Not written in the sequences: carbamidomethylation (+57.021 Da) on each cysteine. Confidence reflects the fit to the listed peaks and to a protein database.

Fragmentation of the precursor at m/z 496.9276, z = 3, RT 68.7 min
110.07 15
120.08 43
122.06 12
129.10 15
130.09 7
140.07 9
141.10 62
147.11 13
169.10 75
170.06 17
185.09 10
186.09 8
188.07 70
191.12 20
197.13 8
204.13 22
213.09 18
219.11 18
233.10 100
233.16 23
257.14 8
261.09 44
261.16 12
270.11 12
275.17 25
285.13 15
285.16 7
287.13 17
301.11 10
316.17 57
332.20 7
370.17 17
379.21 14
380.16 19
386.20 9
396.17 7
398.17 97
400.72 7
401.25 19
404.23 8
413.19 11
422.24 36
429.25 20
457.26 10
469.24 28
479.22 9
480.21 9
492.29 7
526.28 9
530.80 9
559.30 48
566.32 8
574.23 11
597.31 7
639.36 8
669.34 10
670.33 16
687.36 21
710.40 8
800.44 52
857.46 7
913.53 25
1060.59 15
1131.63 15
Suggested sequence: MEPAFIIQHFAGK (prob. 0.99)
PTMs: none | Molecular formula: C70H105N17O17S | Matched intensity: 49% | Cleavages seen: 11 of 12 | Protein: Unconventional myosin-IXb (MYO9B, Q13459) | Neutral mass: 1487.761 Da
Labelled peaks: a2 (233.10) | int PAF (316.17) | y7 (800.44) | y5 (559.30) | b2 (261.09) | immonium F (120.08) | y4 (422.24) | y3 (275.17) | y8 (913.53) | y2 (204.13) | y6 (687.36) | int PAFI (429.25) | y6-NH3 (670.33) | immonium H (110.07) | y9 (1060.59) | y10 (1131.63) | y1-H2O (129.10) | int IQH (379.21) | y1 (147.11) | int QHF (413.19) | y8^2 (457.26) | int IQHF (526.28) | y9^2 (530.80) | y4-H2O (404.23) | y10^2 (566.32) | int IIQH (492.29) | int AFI (332.20) | y1-NH3 (130.09) | y7^2 (400.72)

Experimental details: The specimen is from Homo sapiens. Dissociation method: HCD.